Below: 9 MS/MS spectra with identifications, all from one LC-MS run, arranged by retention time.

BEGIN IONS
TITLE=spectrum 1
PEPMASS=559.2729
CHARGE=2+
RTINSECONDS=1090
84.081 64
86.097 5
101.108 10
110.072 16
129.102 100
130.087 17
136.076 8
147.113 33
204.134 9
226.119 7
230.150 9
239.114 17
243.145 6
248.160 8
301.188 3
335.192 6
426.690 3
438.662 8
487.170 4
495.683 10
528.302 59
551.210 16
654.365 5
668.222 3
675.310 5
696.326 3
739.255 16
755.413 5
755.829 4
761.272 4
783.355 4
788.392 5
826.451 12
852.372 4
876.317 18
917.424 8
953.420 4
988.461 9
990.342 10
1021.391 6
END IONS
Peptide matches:
* HRESWSSTK (confidence 98%)
Cleavages seen: 4 of 8
Neutral mass: 1116.531 Da
Peak assignments: 84.081 = K-NH3 immonium, 101.108 = K immonium, 110.072 = H immonium, 129.102 = y(1)-H2O, 130.087 = y(1)-NH3, 147.113 = y(1), 230.150 = y(2)-H2O, 248.160 = y(2), 335.192 = y(3), 426.690 = b(7)-H2O^2+, 696.326 = b(5), 783.355 = b(6), 852.372 = b(7)-H2O, 953.420 = b(8)-H2O

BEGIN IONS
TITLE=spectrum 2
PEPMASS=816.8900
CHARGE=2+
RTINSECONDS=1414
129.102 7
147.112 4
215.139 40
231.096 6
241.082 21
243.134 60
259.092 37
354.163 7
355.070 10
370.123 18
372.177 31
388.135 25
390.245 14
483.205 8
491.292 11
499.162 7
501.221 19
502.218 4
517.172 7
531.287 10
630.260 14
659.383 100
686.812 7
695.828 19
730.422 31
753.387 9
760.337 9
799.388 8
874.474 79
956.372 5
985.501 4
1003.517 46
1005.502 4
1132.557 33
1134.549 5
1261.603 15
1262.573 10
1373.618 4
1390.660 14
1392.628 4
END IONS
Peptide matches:
* LEEEEEGSAPATSRK (confidence 99%)
Cleavages seen: 11 of 14
Neutral mass: 1631.765 Da
Peak assignments: 129.102 = y(1)-H2O, 147.112 = y(1), 215.139 = a(2), 231.096 = int EE-CO, 241.082 = int EE-H2O, 243.134 = b(2), 259.092 = int EE, 354.163 = b(3)-H2O, 370.123 = int EEE-H2O, 372.177 = b(3), 388.135 = int EEE, 390.245 = y(3), 483.205 = b(4)-H2O, 491.292 = y(4), 501.221 = b(4), 630.260 = b(5), 659.383 = y(6), 686.812 = y(13)-H2O^2+, 695.828 = y(13)^2+, 730.422 = y(7), 760.337 = y(14)^2+, 874.474 = y(9), 956.372 = b(9)-H2O, 985.501 = y(10)-H2O, 1003.517 = y(10), 1132.557 = y(11), 1261.603 = y(12), 1373.618 = y(13)-NH3, 1390.660 = y(13)

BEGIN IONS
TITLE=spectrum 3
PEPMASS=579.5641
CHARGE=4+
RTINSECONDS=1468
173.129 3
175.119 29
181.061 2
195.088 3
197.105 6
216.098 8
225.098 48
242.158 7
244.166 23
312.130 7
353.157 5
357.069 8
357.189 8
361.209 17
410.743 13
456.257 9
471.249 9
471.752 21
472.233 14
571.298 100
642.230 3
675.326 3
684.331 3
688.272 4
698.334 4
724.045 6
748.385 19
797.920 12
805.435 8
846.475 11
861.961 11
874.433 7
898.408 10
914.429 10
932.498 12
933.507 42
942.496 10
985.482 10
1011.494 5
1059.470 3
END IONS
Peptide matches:
* RAEVHKVPRPENEQLRNDK (confidence 90%)
Cleavages seen: 5 of 18
Neutral mass: 2314.227 Da
Peak assignments: 357.189 = b(3), 361.209 = b(6)^2+, 410.743 = b(7)^2+, 456.257 = b(4), 748.385 = y(12)^2+, 797.920 = y(13)^2+, 861.961 = y(14)^2+

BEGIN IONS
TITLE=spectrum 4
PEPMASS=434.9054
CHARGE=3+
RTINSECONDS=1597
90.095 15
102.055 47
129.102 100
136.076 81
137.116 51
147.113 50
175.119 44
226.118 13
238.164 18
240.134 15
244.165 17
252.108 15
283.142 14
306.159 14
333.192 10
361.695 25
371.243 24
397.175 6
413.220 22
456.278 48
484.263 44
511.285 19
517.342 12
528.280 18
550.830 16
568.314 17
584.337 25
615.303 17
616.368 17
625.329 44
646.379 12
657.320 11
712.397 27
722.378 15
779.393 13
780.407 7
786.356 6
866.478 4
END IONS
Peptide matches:
* ERELEEIRTK (confidence 90%)
Cleavages seen: 4 of 9
Neutral mass: 1301.694 Da
Peak assignments: 102.055 = a(1), 129.102 = y(1)-H2O, 147.113 = y(1), 517.342 = y(4), 528.280 = b(4), 646.379 = y(5), 657.320 = b(5), 786.356 = b(6)

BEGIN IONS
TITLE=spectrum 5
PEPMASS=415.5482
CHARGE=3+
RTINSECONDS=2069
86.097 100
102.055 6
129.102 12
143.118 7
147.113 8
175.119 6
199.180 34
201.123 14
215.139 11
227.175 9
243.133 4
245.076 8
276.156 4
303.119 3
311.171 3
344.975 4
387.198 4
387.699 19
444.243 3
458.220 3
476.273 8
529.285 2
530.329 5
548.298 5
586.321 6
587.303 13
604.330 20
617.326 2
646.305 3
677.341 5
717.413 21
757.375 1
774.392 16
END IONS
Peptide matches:
* LEDLPENMRK (confidence 99%)
Cleavages seen: 6 of 9
Neutral mass: 1243.623 Da
Peak assignments: 86.097 = L/I immonium, 102.055 = E immonium, 129.102 = y(1)-H2O, 147.113 = y(1), 215.139 = a(2), 243.133 = b(2), 245.076 = int ED, 387.699 = y(6)^2+, 444.243 = y(7)^2+, 548.298 = y(4), 677.341 = y(5), 774.392 = y(6)

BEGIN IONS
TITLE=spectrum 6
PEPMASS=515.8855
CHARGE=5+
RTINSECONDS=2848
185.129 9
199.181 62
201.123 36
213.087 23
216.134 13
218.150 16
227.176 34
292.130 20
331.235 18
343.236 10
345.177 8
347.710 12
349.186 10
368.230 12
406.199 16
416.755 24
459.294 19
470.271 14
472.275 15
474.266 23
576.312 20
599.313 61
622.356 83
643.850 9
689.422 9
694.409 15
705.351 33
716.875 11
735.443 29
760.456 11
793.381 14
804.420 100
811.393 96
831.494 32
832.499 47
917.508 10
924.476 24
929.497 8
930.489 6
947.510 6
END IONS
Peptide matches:
* SKEVINRPFTNESLQPHALAPVK (confidence 90%)
Cleavages seen: 6 of 22
Neutral mass: 2574.391 Da
Peak assignments: 216.134 = b(2), 343.236 = y(3), 345.177 = b(3), 368.230 = y(7)^2+, 416.755 = y(8)^2+, 472.275 = y(9)-NH3^2+, 643.850 = b(11)^2+, 735.443 = y(7), 832.499 = y(8)
Apparently also in the isolation window: LAREEPDIYQIAK/3 at m/z 515.95, with 185.129 = b(2), 218.150 = y(2), 331.235 = y(3), 459.294 = y(4), 470.271 = b(4), 599.313 = b(5), 622.356 = y(5), 811.393 = b(7), 924.476 = b(8)

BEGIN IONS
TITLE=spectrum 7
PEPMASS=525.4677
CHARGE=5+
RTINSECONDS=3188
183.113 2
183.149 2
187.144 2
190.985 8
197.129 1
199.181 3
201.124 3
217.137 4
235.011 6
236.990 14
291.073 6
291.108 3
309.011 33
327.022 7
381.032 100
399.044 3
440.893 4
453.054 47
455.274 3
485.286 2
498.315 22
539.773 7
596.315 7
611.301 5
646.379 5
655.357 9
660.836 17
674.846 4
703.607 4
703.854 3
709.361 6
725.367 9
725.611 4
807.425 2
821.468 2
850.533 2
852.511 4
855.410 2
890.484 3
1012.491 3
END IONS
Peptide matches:
* VPDRGGRPNEIEPPPPEMPPWQK (confidence 90%)
Cleavages seen: 7 of 22
Neutral mass: 2622.302 Da
Peak assignments: 197.129 = b(2), 440.893 = b(12)^3+, 539.773 = b(10)^2+, 596.315 = b(11)^2+, 655.357 = y(5), 660.836 = b(12)^2+, 709.361 = b(13)^2+, 1012.491 = y(8)

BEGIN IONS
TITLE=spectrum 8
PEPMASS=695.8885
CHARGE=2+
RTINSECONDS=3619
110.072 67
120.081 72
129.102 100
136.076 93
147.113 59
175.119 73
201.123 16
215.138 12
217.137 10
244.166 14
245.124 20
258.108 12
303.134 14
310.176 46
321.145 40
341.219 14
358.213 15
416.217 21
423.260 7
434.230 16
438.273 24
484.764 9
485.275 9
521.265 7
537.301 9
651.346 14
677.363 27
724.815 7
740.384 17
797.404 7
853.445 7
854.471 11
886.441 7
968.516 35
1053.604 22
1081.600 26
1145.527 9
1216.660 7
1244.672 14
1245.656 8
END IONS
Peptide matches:
* EGAIDRLVNIYK (confidence 90%)
Cleavages seen: 5 of 11
Neutral mass: 1389.762 Da
Peak assignments: 129.102 = y(1)-H2O, 136.076 = Y immonium, 147.113 = y(1), 258.108 = b(3), 310.176 = y(2), 423.260 = y(3), 484.764 = b(9)^2+, 537.301 = y(4), 854.471 = b(8), 968.516 = b(9), 1053.604 = a(10), 1081.600 = b(10), 1216.660 = a(11), 1244.672 = b(11)

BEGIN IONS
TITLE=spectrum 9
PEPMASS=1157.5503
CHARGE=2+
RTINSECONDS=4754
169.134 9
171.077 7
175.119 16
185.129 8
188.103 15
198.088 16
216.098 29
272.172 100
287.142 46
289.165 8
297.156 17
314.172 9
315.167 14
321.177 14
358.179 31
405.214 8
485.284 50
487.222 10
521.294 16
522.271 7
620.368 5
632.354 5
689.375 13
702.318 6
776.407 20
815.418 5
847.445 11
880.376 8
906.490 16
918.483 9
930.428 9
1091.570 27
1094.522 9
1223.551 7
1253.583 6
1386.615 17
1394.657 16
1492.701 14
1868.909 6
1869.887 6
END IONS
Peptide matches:
* IISQMNQIYETINEDGNGFK (confidence 90%)
Cleavages seen: 6 of 19
Neutral mass: 2313.086 Da
Peak assignments: 522.271 = y(5), 815.418 = b(7), 880.376 = y(8), 1091.570 = b(9), 1094.522 = y(10), 1223.551 = y(11), 1386.615 = y(12)

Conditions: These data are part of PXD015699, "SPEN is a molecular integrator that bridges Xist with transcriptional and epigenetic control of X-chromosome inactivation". The sample material stems from Mus musculus. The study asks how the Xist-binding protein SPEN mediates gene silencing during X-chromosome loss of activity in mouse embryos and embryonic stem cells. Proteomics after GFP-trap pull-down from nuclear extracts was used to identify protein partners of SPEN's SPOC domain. Proteins were subjected to digestion with trypsin. Instrument and fragmentation method: Q Exactive HF-X, HCD.